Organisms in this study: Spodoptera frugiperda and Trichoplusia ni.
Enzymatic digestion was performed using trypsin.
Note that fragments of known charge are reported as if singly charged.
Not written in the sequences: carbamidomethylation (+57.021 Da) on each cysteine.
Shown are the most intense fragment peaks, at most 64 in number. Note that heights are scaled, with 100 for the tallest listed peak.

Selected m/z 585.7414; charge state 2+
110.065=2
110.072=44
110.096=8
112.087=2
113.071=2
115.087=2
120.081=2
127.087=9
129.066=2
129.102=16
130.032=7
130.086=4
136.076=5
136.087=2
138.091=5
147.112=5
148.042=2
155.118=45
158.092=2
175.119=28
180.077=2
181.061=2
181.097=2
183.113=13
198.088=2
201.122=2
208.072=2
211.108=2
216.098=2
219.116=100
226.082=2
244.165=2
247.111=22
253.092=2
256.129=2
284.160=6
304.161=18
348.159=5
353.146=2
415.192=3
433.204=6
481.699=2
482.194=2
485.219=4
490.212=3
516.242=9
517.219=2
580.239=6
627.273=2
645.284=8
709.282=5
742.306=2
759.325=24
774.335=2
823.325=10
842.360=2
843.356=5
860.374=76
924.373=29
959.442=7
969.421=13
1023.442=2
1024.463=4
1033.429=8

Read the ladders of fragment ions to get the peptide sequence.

A neutral mass of 1169.468 Da follows from the precursor at m/z 585.7414 with charge 2+.

y ions in order from the C-terminus, measured from water plus a proton (19.018):
y1 175.119: +156.101 = R
y2 304.161: +129.042 = E
y3 433.204: +129.043 = E
y4 580.239: +147.035 = M(+15.99)
y5 709.282: +129.043 = E
y6 823.325: +114.043 = N
y7 924.373: +101.048 = T
y8 1023.442: +99.069 = V
Remainder from the last y ion to MH+: 147.03 = M(+15.99)

The b series is read from the N-terminus and starts from a proton (1.007):
b2 247.111: +246.104 = a gap (could be M(+15.99) + V, in either order)
b3 348.159: +101.048 = T

The matched peptide is M[Oxidation]VTNEM[Oxidation]EER, calculated mass 1169.469 Da.

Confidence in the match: 99%
Fragment matches: 219.116 a(2), 860.374 y(7)-CH4SO, 924.373 y(7), 175.119 y(1), 759.325 y(6)-CH4SO, 247.111 b(2), 304.161 y(2), 183.113 b(2)-CH4SO, 823.325 y(6), 516.242 y(4)-CH4SO, 645.284 y(5)-CH4SO, 959.442 y(8)-CH4SO, 580.239 y(4), 284.160 b(3)-CH4SO, 433.204 y(3), 709.282 y(5), 348.159 b(3), 415.192 y(3)-H2O, 112.087 Imm-R-NH3, 1023.442 y(8), 158.092 y(1)-NH3